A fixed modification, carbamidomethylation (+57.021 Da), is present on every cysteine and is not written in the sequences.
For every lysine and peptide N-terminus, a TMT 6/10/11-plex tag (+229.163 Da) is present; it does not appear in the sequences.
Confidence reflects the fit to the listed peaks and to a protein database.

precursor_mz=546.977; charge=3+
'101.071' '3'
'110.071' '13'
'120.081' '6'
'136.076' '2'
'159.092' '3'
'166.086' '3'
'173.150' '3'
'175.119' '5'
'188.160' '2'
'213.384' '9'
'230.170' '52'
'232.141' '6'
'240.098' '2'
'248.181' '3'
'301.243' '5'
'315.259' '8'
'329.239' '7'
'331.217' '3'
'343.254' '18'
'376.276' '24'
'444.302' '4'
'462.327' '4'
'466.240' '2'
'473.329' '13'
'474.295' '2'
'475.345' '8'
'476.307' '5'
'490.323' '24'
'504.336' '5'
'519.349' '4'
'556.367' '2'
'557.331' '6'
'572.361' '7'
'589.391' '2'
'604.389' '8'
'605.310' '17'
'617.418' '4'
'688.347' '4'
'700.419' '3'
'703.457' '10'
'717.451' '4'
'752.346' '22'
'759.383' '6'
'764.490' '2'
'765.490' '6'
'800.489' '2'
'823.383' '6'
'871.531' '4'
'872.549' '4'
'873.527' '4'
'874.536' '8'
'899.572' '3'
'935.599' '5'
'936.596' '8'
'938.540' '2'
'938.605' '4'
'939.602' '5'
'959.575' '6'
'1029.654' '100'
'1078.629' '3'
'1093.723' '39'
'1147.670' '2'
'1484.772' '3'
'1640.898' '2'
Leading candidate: SSSNM[Oxidation]AIVEVK
Estimated probability: 99%
Close rivals: none found
Mods: oxidation on M5
Molecular formula: C64[13C]8H125N15[15N]2O23S
Calculated mass: 1637.9064 Da
Matched intensity: 28%
Bond coverage: 7 of 10
Protein: Alpha-2-macroglobulin-like protein 1 (A2ML1, A8K2U0)
Location: 1360-1370
Organism: Homo sapiens
Fragment annotation:
230.170  tag ion
376.276  y1
752.346  b5
605.310  b4
703.457  y4
604.389  y3
475.345  y2
823.383  b6
759.383  b6-CH4SO
688.347  b5-CH4SO

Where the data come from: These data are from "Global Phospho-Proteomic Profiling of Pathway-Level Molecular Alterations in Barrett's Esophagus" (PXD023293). Organism: Homo sapiens. Experimental condition: material: esophageal biopsy; multiplexed: Barrett's esophagus, paired adjacent normal and non-Barrett's control biopsies. The digesting enzyme was trypsin. The instrument in this experiment was Q Exactive HF-X. Fragments with a clear isotope pattern were recalculated as singly charged ions.